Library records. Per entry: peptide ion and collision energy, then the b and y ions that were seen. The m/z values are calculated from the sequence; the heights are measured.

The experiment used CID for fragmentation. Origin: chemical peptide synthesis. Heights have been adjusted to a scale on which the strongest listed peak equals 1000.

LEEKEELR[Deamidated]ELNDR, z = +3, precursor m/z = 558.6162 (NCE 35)
- 175.119 : 50 = y(1)
- 243.134 : 300 = b(2)
- 259.140 : 40 = y(4)++
- 290.146 : 40 = y(2)
- 323.661 : 50 = y(5)++
- 372.177 : 80 = b(3)
- 379.682 : 20 = b(6)++
- 402.204 : 120 = y(6)++
- 404.189 : 440 = y(3)
- 436.224 : 140 = b(7)++
- 458.746 : 60 = y(7)++
- 500.271 : 70 = b(4)
- 514.767 : 490 = b(8)++
- 517.273 : 460 = y(4)
- 523.267 : 50 = y(8)++
- 579.288 : 220 = b(9)++
- 587.789 : 20 = y(9)++
- 629.314 : 60 = b(5)
- 635.830 : 190 = b(10)++
- 646.315 : 820 = y(5)
- 651.836 : 80 = y(10)++
- 692.851 : 20 = b(11)++
- 716.357 : 1000 = y(11)++
- 750.365 : 50 = b(12)++
- 758.357 : 140 = b(6)
- 780.879 : 180 = y(12)++
- 803.401 : 60 = y(6)
- 871.441 : 230 = b(7)
- 916.485 : 10 = y(7)
- 1028.526 : 30 = b(8)
- 1157.568 : 30 = b(9)

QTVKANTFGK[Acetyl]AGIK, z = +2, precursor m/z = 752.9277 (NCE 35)
- 230.114 : 60 = b(2)
- 260.197 : 40 = y(2)
- 317.218 : 130 = y(3)
- 329.182 : 100 = b(3)
- 372.206 : 10 = b(7)++
- 388.255 : 220 = y(4)
- 432.253 : 10 = y(8)++
- 445.740 : 10 = b(8)++
- 457.277 : 80 = b(4)
- 474.251 : 20 = b(9)++
- 524.793 : 70 = y(10)++
- 528.314 : 90 = b(5)
- 558.361 : 120 = y(5)
- 559.304 : 40 = b(10)++
- 588.840 : 290 = y(11)++
- 594.822 : 30 = b(11)++
- 615.382 : 390 = y(6)
- 623.333 : 90 = b(12)++
- 638.375 : 630 = y(12)++
- 642.357 : 100 = b(6)
- 679.875 : 350 = b(13)++
- 688.898 : 360 = y(13)++
- 762.451 : 220 = y(7)
- 863.499 : 290 = y(8)
- 890.473 : 40 = b(8)
- 947.495 : 20 = b(9)
- 977.541 : 700 = y(9)
- 1048.579 : 1000 = y(10)
- 1117.600 : 130 = b(10)
- 1176.674 : 450 = y(11)
- 1188.637 : 140 = b(11)
- 1245.659 : 40 = b(12)
- 1275.742 : 90 = y(12)
- 1358.743 : 170 = b(13)
- 1376.790 : 20 = y(13)

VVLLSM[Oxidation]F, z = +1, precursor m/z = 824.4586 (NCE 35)
- 312.228 : 120 = b(3)
- 313.122 : 160 = y(2)
- 400.154 : 520 = y(3)
- 425.312 : 140 = b(4)
- 512.344 : 230 = b(5)
- 513.238 : 480 = y(4)
- 626.322 : 1000 = y(5)
- 659.380 : 960 = b(6)
- 725.390 : 40 = y(6)

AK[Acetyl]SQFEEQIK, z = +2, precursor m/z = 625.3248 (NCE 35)
- 242.150 : 450 = b(2)
- 260.197 : 50 = y(2)
- 329.182 : 160 = b(3)
- 388.255 : 60 = y(3)
- 457.241 : 50 = b(4)
- 495.730 : 30 = b(8)++
- 504.753 : 10 = y(8)++
- 517.298 : 220 = y(4)
- 552.272 : 10 = b(9)++
- 589.806 : 140 = y(9)++
- 604.309 : 110 = b(5)
- 646.341 : 280 = y(5)
- 733.352 : 80 = b(6)
- 793.409 : 350 = y(6)
- 862.394 : 60 = b(7)
- 921.468 : 260 = y(7)
- 990.453 : 380 = b(8)
- 1008.500 : 1000 = y(8)
- 1103.537 : 250 = b(9)

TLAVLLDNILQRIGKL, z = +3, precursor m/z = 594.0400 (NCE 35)
- 215.139 : 60 = b(2)
- 286.176 : 50 = b(3)
- 385.245 : 40 = b(4)
- 430.302 : 10 = y(4)
- 470.819 : 10 = y(8)++
- 498.329 : 40 = b(5)
- 527.840 : 130 = y(9)++
- 585.354 : 170 = y(10)++
- 611.413 : 20 = b(6)
- 641.896 : 120 = y(11)++
- 698.438 : 320 = y(12)++
- 747.972 : 220 = y(13)++
- 760.962 : 20 = b(14)++
- 783.490 : 1000 = y(14)++
- 825.009 : 70 = b(15)++
- 840.033 : 10 = y(15)++
- 1054.673 : 10 = y(9)

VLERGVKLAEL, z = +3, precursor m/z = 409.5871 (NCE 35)
- 132.102 : 40 = y(1)
- 213.160 : 80 = b(2)
- 342.202 : 10 = b(3)
- 443.279 : 40 = y(8)++
- 483.808 : 40 = b(9)++
- 507.801 : 1000 = y(9)++
- 548.330 : 420 = b(10)++
- 555.325 : 40 = b(5)
- 564.343 : 300 = y(10)++
- 573.361 : 20 = y(5)
- 654.393 : 110 = b(6)

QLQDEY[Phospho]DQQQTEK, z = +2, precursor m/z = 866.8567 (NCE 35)
- 276.155 : 40 = y(2)
- 370.208 : 70 = b(3)
- 377.203 : 280 = y(3)
- 485.235 : 60 = b(4)
- 505.262 : 340 = y(4)
- 560.221 : 40 = y(8)++
- 614.278 : 60 = b(5)
- 624.743 : 200 = y(9)++
- 633.320 : 450 = y(5)
- 682.256 : 90 = y(10)++
- 746.285 : 390 = y(11)++
- 761.379 : 330 = y(6)
- 876.406 : 500 = y(7)
- 972.335 : 80 = b(7)
- 1100.393 : 30 = b(8)
- 1119.435 : 1000 = y(8)
- 1228.452 : 20 = b(9)
- 1248.478 : 220 = y(9)
- 1356.510 : 60 = b(10)
- 1363.505 : 660 = y(10)
- 1457.558 : 10 = b(11)
- 1586.601 : 20 = b(12)

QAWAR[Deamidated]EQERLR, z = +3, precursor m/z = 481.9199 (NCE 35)
- 175.119 : 60 = y(1)
- 200.103 : 50 = b(2)
- 222.656 : 20 = y(3)++
- 287.177 : 110 = y(4)++
- 288.203 : 140 = y(2)
- 351.206 : 100 = y(5)++
- 386.182 : 40 = b(3)
- 415.728 : 670 = y(6)++
- 436.206 : 10 = b(7)++
- 444.304 : 50 = y(3)
- 457.219 : 20 = b(4)
- 494.270 : 840 = y(7)++
- 529.789 : 1000 = y(8)++
- 573.347 : 20 = y(4)
- 578.778 : 30 = b(9)++
- 614.305 : 110 = b(5)
- 622.828 : 670 = y(9)++
- 635.320 : 60 = b(10)++
- 658.347 : 110 = y(10)++
- 701.405 : 10 = y(5)
- 743.347 : 30 = b(6)
- 871.406 : 20 = b(7)

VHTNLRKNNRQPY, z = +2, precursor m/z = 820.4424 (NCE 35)
- 237.135 : 35 = b(2)
- 279.134 : 53 = y(2)
- 407.193 : 53 = y(3)
- 452.225 : 105 = b(4)
- 539.299 : 35 = b(9)++
- 563.294 : 140 = y(4)
- 594.833 : 88 = y(9)++
- 617.350 : 684 = b(10)++
- 677.337 : 140 = y(5)
- 681.379 : 1000 = b(11)++
- 721.410 : 456 = b(6)
- 729.905 : 719 = b(12)++
- 770.908 : 175 = y(12)++
- 791.379 : 351 = y(6)
- 849.505 : 53 = b(7)
- 919.474 : 509 = y(7)
- 963.548 : 193 = b(8)
- 1075.576 : 88 = y(8)
- 1077.591 : 228 = b(9)
- 1188.660 : 123 = y(9)
- 1233.692 : 193 = b(10)

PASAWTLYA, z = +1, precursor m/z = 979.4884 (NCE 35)
- 327.166 : 34 = b(4)
- 467.250 : 57 = y(4)
- 513.246 : 299 = b(5)
- 614.293 : 207 = b(6)
- 653.329 : 69 = y(5)
- 724.366 : 11 = y(6)
- 727.377 : 736 = b(7)
- 890.441 : 1000 = b(8)